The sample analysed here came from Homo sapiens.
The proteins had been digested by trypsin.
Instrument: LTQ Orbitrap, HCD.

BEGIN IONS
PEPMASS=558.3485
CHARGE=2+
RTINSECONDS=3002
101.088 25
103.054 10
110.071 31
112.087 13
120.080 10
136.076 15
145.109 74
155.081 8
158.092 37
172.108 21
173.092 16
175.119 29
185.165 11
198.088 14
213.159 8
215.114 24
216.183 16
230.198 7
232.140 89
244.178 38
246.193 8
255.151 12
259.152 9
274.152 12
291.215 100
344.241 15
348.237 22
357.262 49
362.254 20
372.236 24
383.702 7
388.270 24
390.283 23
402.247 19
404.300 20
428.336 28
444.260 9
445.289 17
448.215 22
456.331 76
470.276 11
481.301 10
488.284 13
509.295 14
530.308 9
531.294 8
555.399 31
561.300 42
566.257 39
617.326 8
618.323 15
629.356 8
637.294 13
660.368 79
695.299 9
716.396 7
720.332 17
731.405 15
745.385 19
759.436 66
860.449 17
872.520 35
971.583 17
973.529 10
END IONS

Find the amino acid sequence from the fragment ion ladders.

With a charge of 2+, the precursor at m/z 558.3485 amounts to 1114.682 Da as a neutral molecule.

Take water plus a proton (19.018) as the start and read the y series from the C-terminus:
y1 175.119: +156.101 = R
y2 232.140: +57.021 = G
y4 448.215: +216.075 = a gap that fits D + T, or E + S (order open)
y5 561.300: +113.085 = L/I
y6 660.368: +99.068 = V
y7 759.436: +99.068 = V
y8 872.520: +113.084 = L/I
From the last y ion up to MH+: 243.17 = V with the terminal +144.10

b ions in order from the N-terminus, measured from a proton (1.007):
b1 244.178: +243.171 = V with the terminal +144.10
b2 357.262: +113.084 = L/I
b3 456.331: +99.069 = V
b4 555.399: +99.068 = V

Reading, N- to C-terminus: [+144.1021]-VLVVL<216.075>GR (unresolved stretches are given as masses). Mass does not tell L from I, so L stands for either.

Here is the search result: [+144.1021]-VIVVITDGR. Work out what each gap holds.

216.075 Da is TD, whose residues add up to 216.075.
Whole peptide: calculated 1114.683 Da, measured 1114.682.

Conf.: near certain, 99%
Fragment matches:
175.119,y1
232.140,y2
448.215,y4
561.300,y5
660.368,y6
759.436,y7
872.520,y8
244.178,b1
357.262,b2
456.331,b3
555.399,b4
158.092,y1-NH3
215.114,y2-NH3
216.183,a1
428.336,a3
185.165,IV-CO internal
213.159,IV internal
112.087,Imm-R-NH3
145.109,tag ion